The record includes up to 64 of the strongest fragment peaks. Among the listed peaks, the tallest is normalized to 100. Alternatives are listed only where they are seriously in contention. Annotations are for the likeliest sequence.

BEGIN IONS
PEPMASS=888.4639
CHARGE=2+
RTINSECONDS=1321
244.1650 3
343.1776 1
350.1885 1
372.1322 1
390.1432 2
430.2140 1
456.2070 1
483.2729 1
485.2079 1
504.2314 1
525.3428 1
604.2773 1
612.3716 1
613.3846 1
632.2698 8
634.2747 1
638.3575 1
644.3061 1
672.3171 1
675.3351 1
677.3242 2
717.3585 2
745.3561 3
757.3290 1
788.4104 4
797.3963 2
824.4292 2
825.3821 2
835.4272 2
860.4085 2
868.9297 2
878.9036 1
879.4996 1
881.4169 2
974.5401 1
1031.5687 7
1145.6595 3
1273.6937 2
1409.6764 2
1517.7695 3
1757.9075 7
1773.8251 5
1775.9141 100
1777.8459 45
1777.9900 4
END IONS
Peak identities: 244.1650 is y2+, 525.3428 is y5+, 612.3716 is y6+, 974.5401 is y9+, 1031.5687 is y10+, 1273.6937 is y12+, 824.4292 is y15++, 390.1432 is b3+, 632.2698 is b5+, 745.3561 is b6+, 372.1322 is b3-H2O+, 881.4169 is b8-H2O+, 604.2773 is a5+, 717.3585 is a6+, 1775.9141 is p+
Best candidate: [+57.0215]-AC[+57.0215]TLELGPHQSPALPK
Posterior probability: 0.40
Observed mass: 1774.913 Da

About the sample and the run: Sample origin: Mus musculus. Sample conditions: material: bone marrow myeloma cells; treatment: immunoprecipitation with anti-YBX1 antibody; extract: YBX1 immunoprecipitate, in-gel trypsin digest. Proteolysis was carried out with trypsin. The measurements used Q Exactive HF as the mass spectrometer and CID for fragmentation.